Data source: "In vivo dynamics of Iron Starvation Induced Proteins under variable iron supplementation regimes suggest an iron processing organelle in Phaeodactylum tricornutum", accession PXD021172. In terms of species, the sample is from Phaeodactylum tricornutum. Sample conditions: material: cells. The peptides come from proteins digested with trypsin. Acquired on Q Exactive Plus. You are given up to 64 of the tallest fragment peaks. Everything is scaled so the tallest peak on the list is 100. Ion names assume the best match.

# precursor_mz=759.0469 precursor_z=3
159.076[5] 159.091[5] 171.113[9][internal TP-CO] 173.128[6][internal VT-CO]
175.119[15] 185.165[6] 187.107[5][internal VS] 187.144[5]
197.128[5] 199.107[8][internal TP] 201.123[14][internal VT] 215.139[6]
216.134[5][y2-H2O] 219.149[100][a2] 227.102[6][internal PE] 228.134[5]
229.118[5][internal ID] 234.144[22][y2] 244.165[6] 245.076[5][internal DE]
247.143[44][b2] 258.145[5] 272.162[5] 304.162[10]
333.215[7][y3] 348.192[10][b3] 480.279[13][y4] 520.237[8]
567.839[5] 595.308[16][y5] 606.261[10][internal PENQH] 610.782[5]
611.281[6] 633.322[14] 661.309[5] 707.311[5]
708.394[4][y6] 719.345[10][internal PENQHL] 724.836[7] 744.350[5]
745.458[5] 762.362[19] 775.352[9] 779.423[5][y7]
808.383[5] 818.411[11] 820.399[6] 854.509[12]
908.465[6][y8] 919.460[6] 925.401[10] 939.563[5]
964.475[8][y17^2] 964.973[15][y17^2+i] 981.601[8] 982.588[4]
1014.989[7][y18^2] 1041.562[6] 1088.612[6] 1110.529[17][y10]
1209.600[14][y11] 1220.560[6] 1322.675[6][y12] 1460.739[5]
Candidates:
* FVTPENQHLVSDEAIDFVSK, 0.99
Modifications: none
Precursor mass error: +0.9 ppm
Share of listed intensity explained: 59%
Backbone bonds with an ion: 12 of 19
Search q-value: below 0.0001
Protein match: non-specific serine/threonine protein kinase (CK2_1, B7FS83)
Protein's organism: Phaeodactylum tricornutum
Order taken from the database: F1-V2, P4-H8, S11-D12, S19-K20